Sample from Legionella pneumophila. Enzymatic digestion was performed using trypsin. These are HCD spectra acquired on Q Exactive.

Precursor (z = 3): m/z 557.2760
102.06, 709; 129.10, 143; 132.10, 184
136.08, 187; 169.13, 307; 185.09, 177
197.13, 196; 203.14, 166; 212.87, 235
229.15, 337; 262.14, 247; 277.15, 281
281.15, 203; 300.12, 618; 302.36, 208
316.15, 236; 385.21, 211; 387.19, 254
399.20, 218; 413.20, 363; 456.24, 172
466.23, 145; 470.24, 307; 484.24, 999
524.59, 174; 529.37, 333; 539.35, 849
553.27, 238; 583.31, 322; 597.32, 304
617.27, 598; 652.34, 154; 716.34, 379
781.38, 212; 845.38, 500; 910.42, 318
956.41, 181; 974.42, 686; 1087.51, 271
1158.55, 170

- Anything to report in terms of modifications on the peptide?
  Modified: yes (oxidation on M11).

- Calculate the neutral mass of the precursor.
  It comes to 1668.806 Da, via (m/z − 1.00728) × 3.

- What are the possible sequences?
  VPSDLAIEEVM(+15.99)AHDK [secure]

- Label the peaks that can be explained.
  484.24 -> internal PSDLA; 102.06 -> imm. E; 974.42 -> y8; 300.12 -> internal PSD; 617.27 -> y5; 845.38 -> y7; 716.34 -> y6; 413.20 -> internal PSDL; 583.31 -> b6; 910.42 -> y8-64; 470.24 -> y4; 169.13 -> a2; 597.32 -> internal PSDLAI; 1087.51 -> y9; 387.19 -> internal SDLA; 262.14 -> y2; 553.27 -> y5-64; 316.15 -> internal SDL; 399.20 -> y3; 781.38 -> y7-64; 197.13 -> b2; 956.41 -> y8-18; 1158.55 -> y10; 652.34 -> y6-64; 129.10 -> y1-18

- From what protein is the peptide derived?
  Pilus assembly protein FimV (O6C86_06770, A0AAP3HD63), residues 246 to 260; the same sequence is also encoded elsewhere (other genes: 4).

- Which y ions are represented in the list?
  y2, y3, y4, y5, y6, y7, y8, y9 and y10.

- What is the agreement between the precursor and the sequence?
  The m/z should be 557.2749 in theory, so the error is +2.0 ppm.

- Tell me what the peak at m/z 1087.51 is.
  Peak at m/z 1087.51, assigned y9: the last 9 residues (IEEVMAHDK), charge 1+.